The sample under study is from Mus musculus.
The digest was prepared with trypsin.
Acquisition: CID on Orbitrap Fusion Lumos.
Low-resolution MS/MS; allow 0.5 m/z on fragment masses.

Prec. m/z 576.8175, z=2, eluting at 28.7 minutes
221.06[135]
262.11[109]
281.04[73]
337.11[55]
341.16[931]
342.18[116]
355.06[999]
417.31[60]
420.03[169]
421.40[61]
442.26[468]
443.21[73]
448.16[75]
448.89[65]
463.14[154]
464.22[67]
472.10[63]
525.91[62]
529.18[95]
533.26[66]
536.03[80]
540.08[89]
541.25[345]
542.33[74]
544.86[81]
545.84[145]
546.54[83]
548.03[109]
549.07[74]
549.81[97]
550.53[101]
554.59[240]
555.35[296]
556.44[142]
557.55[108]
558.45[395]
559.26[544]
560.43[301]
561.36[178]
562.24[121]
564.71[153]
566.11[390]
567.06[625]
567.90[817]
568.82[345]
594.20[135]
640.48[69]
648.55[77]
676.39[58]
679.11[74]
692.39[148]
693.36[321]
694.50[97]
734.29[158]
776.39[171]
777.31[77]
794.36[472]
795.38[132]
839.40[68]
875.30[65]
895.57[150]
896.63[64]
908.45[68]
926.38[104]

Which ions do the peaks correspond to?
341.16 y3+, 442.26 y4+, 541.25 y5+, 420.03 y8++, 895.57 y9+, 448.16 y9++, 594.20 b6-H2O+, 693.36 b7-H2O+, 794.36 b8-H2O+, 567.90 precursor-H2O++, 443.21 y4+ isotope, 542.33 y5+ isotope, 694.50 b7-H2O+ isotope, 896.63 y9+ isotope

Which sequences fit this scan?
EQGPSIVTPPK (0.99)

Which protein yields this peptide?
Insulin-like growth factor-binding protein 7 (Igfbp7, Q61581), residues 156 to 166.

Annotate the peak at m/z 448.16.
The peak at m/z 448.16 belongs to y9++, i.e. the last 9 residues (GPSIVTPPK), charge 2+.